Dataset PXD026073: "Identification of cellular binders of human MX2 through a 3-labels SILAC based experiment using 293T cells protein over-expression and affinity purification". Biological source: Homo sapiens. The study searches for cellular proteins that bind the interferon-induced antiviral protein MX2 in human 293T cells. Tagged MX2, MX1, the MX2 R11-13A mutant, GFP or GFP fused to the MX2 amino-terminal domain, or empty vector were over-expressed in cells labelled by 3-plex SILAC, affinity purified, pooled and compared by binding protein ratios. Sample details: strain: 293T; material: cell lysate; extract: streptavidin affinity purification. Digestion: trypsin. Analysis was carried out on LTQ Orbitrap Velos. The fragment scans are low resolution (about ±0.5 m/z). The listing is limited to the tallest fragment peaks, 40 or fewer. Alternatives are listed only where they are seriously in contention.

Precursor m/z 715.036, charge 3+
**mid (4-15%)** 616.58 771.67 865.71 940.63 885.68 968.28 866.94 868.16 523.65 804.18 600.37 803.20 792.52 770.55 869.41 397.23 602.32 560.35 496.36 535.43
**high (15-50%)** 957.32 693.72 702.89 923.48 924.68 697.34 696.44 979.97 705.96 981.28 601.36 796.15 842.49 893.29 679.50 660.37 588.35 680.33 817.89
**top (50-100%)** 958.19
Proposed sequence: VQPYLPELMEC(cam)MLQLLR(+10) [low]
Measured neutral mass: 2142.086 Da
Annotated peaks:
mz,ion
958.19,y15^2
601.36,b5
940.63,b8
803.20,b13^2
979.97,b16^2